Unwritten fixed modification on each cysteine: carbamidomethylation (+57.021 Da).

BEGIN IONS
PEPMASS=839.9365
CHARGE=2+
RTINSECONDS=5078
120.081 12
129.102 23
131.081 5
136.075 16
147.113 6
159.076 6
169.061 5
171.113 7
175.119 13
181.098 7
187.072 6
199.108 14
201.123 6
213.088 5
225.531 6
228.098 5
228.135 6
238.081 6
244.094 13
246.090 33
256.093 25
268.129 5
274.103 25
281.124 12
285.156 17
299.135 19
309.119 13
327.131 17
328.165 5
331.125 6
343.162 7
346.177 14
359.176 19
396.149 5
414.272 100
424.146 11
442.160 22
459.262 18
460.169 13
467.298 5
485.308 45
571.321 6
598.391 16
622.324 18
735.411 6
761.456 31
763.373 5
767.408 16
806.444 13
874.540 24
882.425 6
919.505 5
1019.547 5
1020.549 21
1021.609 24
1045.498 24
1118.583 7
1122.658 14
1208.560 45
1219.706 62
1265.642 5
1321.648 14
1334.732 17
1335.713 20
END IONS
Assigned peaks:
y1 +K 147.113
y4 +PGL 414.272
y5 +A 485.308
y6 +I 598.391
y7 +Y 761.456
y8 +L 874.540
y9 +F 1021.609
y10 +T 1122.658
y11 +P 1219.706
y12 +D 1334.732
b2 +EG 187.072
b3 +S 274.103
b5 +AD 460.169
y1-H2O 129.102
b2-H2O 169.061
b3-H2O 256.093
b4-H2O 327.131
b5-H2O 442.160
a2 159.076
int GL 171.113
int PT-H2O 181.098
int PT 199.108
int DP 213.088
int PTF-H2O 328.165
int GSAD 331.125
int PTF 346.177
int PTFL 459.262
int PTFLY 622.324
int PTFLYI 735.411
Imm-F 120.081
Imm-Y 136.075
Likeliest peptide: EGSADPTFLYIAPGLK (0.99)
PTMs: none; Formula: C78H119N17O24; Error: -1.8 ppm; Bonds covered: 12 of 15; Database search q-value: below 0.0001; From protein: Translationally controlled tumor protein-like protein (TCTP, A0A3Q7EPW1); Protein's organism: Solanum lycopersicum; Residues the ladder does not order: E1-G2, P13-L15

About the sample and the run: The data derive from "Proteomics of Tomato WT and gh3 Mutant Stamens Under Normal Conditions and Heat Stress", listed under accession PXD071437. The sample was sourced from Solanum lycopersicum. Sample conditions: strain: Micro-Tom; material: stamens from 10 mm floral buds. Proteins were cut into peptides with trypsin. The instrument was Q Exactive.